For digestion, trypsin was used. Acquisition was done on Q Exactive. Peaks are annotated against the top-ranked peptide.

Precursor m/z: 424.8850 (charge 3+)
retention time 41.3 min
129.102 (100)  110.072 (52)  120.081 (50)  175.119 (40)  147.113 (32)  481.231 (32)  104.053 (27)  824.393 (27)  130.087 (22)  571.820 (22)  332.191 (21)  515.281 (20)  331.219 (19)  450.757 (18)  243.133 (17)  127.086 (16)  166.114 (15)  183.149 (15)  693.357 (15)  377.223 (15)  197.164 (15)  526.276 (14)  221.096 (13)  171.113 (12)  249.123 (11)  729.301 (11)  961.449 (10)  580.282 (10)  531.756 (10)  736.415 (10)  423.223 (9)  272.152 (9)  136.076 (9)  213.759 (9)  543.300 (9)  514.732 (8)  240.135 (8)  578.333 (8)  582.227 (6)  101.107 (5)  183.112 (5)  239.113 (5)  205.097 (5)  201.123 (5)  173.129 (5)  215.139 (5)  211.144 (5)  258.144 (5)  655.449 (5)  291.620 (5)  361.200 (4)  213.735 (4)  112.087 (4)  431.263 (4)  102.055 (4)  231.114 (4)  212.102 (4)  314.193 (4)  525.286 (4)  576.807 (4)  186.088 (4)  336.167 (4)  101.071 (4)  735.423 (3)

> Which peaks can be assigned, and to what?
147.11 y1
332.19 y3
431.26 y4
578.33 y5
693.36 y6
824.39 y7
961.45 y8
481.23 y8^2
531.76 y9^2
211.14 b2
580.28 b5
129.10 y1-18
130.09 y1-17
258.14 y2-17
183.15 a2
336.17 internal PTH
729.30 internal PTHMDF
101.07 Imm-Q
101.11 Imm-K
104.05 Imm-M
110.07 Imm-H
120.08 Imm-F

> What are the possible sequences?
IPTHMDFVGQK
Certainty: almost certain, 99%

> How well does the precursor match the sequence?
By calculation the m/z is 424.8850, which means an error of -0.1 ppm.

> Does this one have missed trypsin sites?
None.